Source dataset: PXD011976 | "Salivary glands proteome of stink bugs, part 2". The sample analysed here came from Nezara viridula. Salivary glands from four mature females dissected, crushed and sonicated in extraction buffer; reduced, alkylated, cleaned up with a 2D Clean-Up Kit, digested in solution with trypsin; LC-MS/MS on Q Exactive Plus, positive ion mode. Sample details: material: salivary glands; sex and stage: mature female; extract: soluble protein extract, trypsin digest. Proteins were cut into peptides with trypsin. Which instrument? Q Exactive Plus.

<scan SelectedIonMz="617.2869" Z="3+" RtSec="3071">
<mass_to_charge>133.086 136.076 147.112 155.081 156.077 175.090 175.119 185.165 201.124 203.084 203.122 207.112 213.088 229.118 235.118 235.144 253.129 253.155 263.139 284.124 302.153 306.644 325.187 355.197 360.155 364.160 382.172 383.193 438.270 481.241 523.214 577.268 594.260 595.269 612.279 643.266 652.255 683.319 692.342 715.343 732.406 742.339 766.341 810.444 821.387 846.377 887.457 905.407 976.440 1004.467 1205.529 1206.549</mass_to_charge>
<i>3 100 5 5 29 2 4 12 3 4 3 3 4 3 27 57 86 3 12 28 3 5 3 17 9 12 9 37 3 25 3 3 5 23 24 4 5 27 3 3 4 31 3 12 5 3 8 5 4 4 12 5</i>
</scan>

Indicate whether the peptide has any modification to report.
No modifications to list.

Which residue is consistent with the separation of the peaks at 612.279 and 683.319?
The interval measures 71.040 and matches alanine (A), residue mass 71.037.

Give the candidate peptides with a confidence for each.
YVPGEVPDFYAMVEPH (0.99)

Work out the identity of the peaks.
136.076 imm Y, 155.081 internal PG, 156.077 y1, 175.090 internal AM-CO, 201.124 internal EV-CO, 203.084 internal AM, 213.088 internal PD, 229.118 internal EV, 235.118 y2-H2O, 235.144 a2, 253.129 y2, 263.139 b2, 284.124 internal PGE, 302.153 internal AMV, 306.644 y5(2+), 360.155 internal PDF, 364.160 y3-H2O, 382.172 y3, 383.193 internal VPGE, 481.241 y4, 595.269 internal PGEVPD, 612.279 y5, 683.319 y6, 846.377 y7, 1004.467 b9, 1205.529 y10

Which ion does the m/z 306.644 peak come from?
The signal at m/z 306.644 is annotated y5(2+): the last 5 residues (MVEPH), charge 2+.

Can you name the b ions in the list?
b2 and b9.